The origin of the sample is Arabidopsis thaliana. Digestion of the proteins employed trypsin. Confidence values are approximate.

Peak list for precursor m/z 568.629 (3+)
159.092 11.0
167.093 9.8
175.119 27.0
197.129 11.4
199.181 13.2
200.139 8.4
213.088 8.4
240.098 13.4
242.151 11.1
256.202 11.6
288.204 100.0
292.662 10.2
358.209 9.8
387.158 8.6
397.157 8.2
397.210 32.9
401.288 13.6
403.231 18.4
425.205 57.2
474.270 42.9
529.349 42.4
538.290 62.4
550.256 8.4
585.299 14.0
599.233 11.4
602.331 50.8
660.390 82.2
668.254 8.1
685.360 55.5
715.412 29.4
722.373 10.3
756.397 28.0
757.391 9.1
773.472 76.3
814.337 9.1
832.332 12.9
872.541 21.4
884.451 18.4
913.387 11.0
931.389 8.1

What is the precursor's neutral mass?
It comes to 1702.865 Da, via (m/z − 1.00728) × 3.

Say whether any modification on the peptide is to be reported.
Modifications to report: none.

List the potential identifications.
EQEETSQVLMQILR
Chance of being right: 99%

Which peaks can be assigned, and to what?
175.119	y1
288.204	y2
401.288	y3
529.349	y4
660.390	y5
773.472	y6
872.541	y7
387.158	b3
832.332	b7
240.098	b2-H2O
599.233	b5-H2O
913.387	b8-H2O
242.151	internal QI

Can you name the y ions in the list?
y1, y2, y3, y4, y5, y6 and y7.

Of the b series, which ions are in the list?
b3 and b7.